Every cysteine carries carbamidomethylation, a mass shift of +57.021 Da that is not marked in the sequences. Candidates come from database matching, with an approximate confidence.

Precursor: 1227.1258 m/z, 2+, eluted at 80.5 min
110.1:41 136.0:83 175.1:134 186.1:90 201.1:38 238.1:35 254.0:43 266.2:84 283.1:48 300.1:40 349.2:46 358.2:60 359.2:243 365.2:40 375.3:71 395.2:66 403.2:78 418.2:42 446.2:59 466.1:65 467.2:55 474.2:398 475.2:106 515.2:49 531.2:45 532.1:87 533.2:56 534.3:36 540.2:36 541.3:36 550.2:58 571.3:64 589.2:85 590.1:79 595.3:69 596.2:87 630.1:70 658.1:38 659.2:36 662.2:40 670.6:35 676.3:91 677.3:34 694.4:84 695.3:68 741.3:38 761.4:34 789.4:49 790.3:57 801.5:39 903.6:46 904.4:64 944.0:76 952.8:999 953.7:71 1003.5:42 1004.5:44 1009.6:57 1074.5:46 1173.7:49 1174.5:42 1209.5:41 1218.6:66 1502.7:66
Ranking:
1. ANYSNPPAHGASIVATILSN[+0.9840]DALR (confidence 98%)
Formula: C106H169N31O36; Error: +1.0 ppm; Matched intensity: 55%; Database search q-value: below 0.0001; Observed mass: 2452.237 Da
Identified fragments: {"110.1": "immonium H", "136.0": "immonium Y", "175.1": "y(1)", "186.1": "b(2)", "349.2": "b(3)", "359.2": "y(3)", "418.2": "b(4)-H2O", "474.2": "y(4)", "475.2": "y(4) isotope", "532.1": "b(5)-H2O", "550.2": "b(5)", "571.3": "y(5)-H2O", "589.2": "y(5)", "676.3": "y(6)", "677.3": "y(6) isotope", "789.4": "y(7)", "952.8": "y(19) 2+", "1003.5": "y(9)", "1074.5": "y(10)", "1173.7": "y(11)", "1174.5": "y(11) isotope"}

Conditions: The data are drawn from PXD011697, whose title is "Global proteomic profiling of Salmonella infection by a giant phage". The sample was sourced from Salmonella phage SPN3US. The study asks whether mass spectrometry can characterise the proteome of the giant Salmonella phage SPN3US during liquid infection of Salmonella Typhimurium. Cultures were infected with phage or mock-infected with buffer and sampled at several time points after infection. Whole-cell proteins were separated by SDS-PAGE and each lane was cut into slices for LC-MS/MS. Recorded for this sample: material: cells; medium: M9CA medium with glucose. The digesting enzyme was trypsin. Run on Orbitrap Fusion Lumos. Fragments were measured at unit resolution, so match them within 0.5 m/z.